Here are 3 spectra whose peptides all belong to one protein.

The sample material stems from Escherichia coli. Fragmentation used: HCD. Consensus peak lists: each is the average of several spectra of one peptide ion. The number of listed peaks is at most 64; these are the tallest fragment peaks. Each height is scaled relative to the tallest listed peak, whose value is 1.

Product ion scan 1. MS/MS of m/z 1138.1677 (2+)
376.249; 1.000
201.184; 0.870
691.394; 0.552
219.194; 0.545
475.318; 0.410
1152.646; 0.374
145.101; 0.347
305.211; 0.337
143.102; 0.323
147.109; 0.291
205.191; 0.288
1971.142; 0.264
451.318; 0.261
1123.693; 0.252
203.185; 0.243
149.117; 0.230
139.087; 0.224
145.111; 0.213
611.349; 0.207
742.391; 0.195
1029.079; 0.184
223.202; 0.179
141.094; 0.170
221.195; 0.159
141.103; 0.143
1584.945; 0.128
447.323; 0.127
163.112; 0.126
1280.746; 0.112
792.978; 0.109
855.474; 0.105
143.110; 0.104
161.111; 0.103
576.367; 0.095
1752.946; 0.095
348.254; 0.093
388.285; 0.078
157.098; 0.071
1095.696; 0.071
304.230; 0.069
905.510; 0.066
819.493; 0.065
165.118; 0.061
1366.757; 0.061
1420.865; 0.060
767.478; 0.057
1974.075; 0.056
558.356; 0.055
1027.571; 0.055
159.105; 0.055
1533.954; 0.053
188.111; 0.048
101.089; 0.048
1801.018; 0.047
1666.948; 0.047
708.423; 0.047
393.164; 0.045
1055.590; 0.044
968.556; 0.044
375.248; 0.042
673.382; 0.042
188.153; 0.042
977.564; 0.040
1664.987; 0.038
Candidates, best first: {"(+304.21)-AVTDK(+304.21)PSLLMC(+57.02)K(+304.21)": "confident, 99%"}
Fragment matches:
305.211  cleaved tag
348.254  a1
376.249  b1
447.323  a2
451.318  y1
475.318  b2
558.356  b3-H2O
576.367  b3
611.349  y2
673.382  b4-H2O
691.394  b4
742.391  y3
767.478  b9 2+
792.978  y8 2+
855.474  y4
968.556  y5
1055.590  y6
1095.696  a5
1123.693  b5
1152.646  y7
1420.865  b8
1533.954  b9
1584.945  y8
1664.987  b10
1801.018  y10

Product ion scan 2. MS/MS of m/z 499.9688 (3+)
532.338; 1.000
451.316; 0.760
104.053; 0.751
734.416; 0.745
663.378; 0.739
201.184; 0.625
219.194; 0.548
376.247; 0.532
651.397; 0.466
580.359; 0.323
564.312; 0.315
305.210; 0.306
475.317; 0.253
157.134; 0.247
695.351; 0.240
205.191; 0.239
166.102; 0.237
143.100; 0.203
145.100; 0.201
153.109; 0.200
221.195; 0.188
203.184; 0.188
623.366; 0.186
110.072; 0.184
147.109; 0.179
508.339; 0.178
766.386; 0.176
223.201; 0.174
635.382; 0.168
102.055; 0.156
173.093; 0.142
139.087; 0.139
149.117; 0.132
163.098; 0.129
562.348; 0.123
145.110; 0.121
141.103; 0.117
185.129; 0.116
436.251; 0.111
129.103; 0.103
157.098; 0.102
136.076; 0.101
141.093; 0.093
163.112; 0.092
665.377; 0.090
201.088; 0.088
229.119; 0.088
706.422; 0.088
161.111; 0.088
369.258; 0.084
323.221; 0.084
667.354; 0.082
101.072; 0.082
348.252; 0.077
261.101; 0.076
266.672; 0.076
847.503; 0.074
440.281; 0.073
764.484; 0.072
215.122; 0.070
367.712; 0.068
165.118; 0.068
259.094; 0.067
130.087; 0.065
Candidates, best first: {"(+304.21)-AVGMAIAEK(+304.21)": "confident, 99%"}
Fragment matches:
102.055  imm. E
104.053  imm. M
129.103  int. VG-CO
157.098  int. VG
157.134  int. AI-CO
173.093  int. AE-CO
185.129  int. AI
201.088  int. AE
305.210  cleaved tag
348.252  a1
376.247  b1
451.316  y1
475.317  b2
532.338  b3
562.348  y2-H2O
580.359  y2
635.382  a4
651.397  y3
663.378  b4
706.422  a5
734.416  b5
764.484  y4
847.503  b6

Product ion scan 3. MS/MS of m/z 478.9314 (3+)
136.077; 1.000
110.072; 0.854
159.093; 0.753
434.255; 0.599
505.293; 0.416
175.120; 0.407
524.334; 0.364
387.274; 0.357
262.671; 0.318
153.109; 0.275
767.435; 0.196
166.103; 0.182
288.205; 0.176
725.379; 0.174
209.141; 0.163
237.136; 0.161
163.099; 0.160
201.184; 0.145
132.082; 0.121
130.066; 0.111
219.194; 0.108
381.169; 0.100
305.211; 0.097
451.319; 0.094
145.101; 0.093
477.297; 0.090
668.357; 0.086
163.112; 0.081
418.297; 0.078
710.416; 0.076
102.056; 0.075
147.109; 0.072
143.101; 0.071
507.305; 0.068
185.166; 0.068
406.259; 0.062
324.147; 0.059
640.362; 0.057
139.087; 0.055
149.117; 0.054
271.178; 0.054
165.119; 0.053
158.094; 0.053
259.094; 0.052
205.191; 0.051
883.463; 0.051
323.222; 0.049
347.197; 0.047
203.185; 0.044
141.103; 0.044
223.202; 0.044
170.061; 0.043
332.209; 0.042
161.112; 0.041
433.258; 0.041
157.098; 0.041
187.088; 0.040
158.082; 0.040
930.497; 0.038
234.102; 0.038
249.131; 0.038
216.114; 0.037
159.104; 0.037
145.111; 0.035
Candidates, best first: {"(+304.21)-EAYGWHVIR": "confident, 99%"}
Fragment matches:
102.056  imm. E
110.072  imm. H
136.077  imm. Y
158.094  y1-NH3
159.093  imm. W
175.120  y1
209.141  int. HV-CO
237.136  int. HV
262.671  y4 2+
271.178  y2-NH3
288.205  y2
305.211  cleaved tag
324.147  int. WH
347.197  y5-NH3 2+
381.169  int. GWH
387.274  y3
406.259  a1
434.255  b1
477.297  a2
505.293  b2
507.305  y4-NH3
524.334  y4
640.362  a3
668.357  b3
710.416  y5
725.379  b4
767.435  y6
930.497  y7

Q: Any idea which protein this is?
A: Transketolase 1 (tktA, P27302).

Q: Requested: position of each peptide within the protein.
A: AVGMAIAEK (123-131), EAYGWHVIR (206-214), AVTDKPSLLMCK (233-244).

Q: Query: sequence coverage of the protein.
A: Covered: 30 of 663 residues = 5%.